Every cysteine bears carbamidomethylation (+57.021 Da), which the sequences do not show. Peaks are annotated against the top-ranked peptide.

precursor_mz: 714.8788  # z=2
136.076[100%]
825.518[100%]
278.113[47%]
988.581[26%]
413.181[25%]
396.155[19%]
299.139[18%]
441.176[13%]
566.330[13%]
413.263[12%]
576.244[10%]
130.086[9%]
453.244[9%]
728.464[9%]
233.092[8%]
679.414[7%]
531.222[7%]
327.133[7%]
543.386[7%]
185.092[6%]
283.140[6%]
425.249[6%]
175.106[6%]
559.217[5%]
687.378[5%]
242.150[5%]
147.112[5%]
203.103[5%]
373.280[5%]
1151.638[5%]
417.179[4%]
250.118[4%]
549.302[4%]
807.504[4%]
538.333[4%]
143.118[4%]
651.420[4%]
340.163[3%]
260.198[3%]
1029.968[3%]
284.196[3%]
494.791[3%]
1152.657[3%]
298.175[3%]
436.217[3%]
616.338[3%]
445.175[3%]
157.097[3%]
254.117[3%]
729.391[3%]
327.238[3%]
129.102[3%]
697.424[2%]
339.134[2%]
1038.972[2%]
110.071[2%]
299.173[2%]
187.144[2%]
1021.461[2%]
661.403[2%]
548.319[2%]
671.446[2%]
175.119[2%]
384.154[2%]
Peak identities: 147.112 y1 +K, 260.198 y2 +L, 373.280 y3 +L, 543.386 y5 +GL, 671.446 y6 +Q, 728.464 y7 +G, 825.518 y8 +P, 413.263 y8^2+, 988.581 y9 +Y, 494.791 y9^2+, 1151.638 y10 +Y, 278.113 b3 +GGY, 441.176 b4 +Y, 129.102 y1-H2O, 130.086 y1-NH3, 250.118 a3, 413.181 a4, 283.140 PGQ internal, 284.196 GLL internal, 299.139 YY-CO internal, 299.173 QGL internal, 327.133 YY internal, 340.163 PGQG internal, 384.154 GYY internal, 453.244 PGQGL internal, 566.330 PGQGLL internal, 136.076 imm. Y
First choice: GGYYYPGQGLLLK (almost certain)
Chemical formula: C69H101N15O18 | Calculated monoisotopic mass: 1427.7449 Da | Intensity explained: 73% | Cleavages seen: 9 of 12

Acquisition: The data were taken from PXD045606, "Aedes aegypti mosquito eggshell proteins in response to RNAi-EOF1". Organism of origin: Aedes aegypti aegypti. The protease used was trypsin. Mass spectrometer used: Q Exactive Plus.